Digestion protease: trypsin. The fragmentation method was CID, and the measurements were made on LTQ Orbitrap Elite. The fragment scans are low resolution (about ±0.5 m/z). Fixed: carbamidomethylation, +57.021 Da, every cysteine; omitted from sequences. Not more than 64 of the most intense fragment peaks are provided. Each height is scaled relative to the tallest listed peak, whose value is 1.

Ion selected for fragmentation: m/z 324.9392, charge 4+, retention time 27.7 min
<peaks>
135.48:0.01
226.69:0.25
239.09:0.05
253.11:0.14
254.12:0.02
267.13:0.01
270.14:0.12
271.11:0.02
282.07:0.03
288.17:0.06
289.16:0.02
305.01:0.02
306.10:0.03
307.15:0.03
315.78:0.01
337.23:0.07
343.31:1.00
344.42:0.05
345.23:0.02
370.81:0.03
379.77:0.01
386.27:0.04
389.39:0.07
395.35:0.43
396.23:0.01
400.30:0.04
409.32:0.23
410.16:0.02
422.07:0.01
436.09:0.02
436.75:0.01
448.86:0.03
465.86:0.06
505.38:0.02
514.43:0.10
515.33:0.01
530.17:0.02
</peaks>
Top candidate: LRPLEREDLR - 99%
Mods: none
Theoretical neutral mass: 1295.7310 Da
Mass error: -2.5 ppm
Bonds covered: 5 of 9
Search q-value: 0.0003
What each peak is: 253.11 [b(2)-NH3] | 270.14 [b(2)] | 288.17 [y(2)] | 343.31 [y(8)³⁺] | 386.27 [y(3)-NH3] | 395.35 [y(9)³⁺] | 409.32 [y(6)²⁺] | 465.86 [y(7)²⁺] | 514.43 [y(8)²⁺]